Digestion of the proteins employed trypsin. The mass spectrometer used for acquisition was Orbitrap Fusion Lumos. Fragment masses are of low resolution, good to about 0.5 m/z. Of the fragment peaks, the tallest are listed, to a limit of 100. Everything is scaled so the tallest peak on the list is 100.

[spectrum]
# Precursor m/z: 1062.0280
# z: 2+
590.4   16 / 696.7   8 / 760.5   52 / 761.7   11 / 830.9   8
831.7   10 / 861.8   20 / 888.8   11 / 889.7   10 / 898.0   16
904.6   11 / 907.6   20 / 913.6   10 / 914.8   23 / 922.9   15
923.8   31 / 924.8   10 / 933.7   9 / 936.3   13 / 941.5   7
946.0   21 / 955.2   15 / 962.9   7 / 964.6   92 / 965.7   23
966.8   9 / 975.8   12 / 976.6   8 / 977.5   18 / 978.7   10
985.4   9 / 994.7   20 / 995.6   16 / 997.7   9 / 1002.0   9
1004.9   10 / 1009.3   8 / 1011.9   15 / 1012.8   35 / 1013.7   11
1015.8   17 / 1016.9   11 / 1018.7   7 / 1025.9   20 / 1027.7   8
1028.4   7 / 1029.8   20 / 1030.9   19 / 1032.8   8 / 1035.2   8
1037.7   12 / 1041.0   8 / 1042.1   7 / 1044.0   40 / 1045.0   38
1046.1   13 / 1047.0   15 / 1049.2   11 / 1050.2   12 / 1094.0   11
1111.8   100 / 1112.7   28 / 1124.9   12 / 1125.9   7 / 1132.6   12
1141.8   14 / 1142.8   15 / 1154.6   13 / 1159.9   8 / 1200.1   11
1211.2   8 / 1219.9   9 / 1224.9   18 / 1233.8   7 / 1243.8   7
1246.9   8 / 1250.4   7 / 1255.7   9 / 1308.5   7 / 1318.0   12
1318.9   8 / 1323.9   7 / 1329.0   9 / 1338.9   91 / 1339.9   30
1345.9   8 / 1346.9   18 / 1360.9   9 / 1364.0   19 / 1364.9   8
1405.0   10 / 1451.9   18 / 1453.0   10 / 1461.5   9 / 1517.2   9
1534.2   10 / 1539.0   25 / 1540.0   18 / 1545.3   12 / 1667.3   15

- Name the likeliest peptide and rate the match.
  TLNQGASINIFGFGLGNDER 99%

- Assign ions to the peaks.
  [(590.4, "y5"), (760.5, "y7"), (761.7, "y7 13C"), (907.6, "y8"), (955.2, "y18^2+"), (964.6, "y9"), (965.7, "y9 13C"), (994.7, "b10-H2O"), (995.6, "b10-H2O 13C"), (1011.9, "y19^2+"), (1012.8, "b10"), (1013.7, "b10 13C"), (1111.8, "y10"), (1112.7, "y10 13C"), (1141.8, "b11-H2O"), (1142.8, "b11-NH3"), (1159.9, "b11"), (1224.9, "y11"), (1338.9, "y12"), (1339.9, "y12 13C"), (1345.9, "b13-H2O"), (1346.9, "b13-NH3"), (1364.0, "b13"), (1364.9, "b13 13C"), (1451.9, "y13"), (1453.0, "y13 13C"), (1534.2, "b15"), (1539.0, "y14"), (1540.0, "y14 13C")]

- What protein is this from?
  Transmembrane protein (SELMODRAFT_96467, D8RM65), residues 146 to 165 (not unique: other genes encoding it, 1).

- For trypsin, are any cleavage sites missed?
  It has none.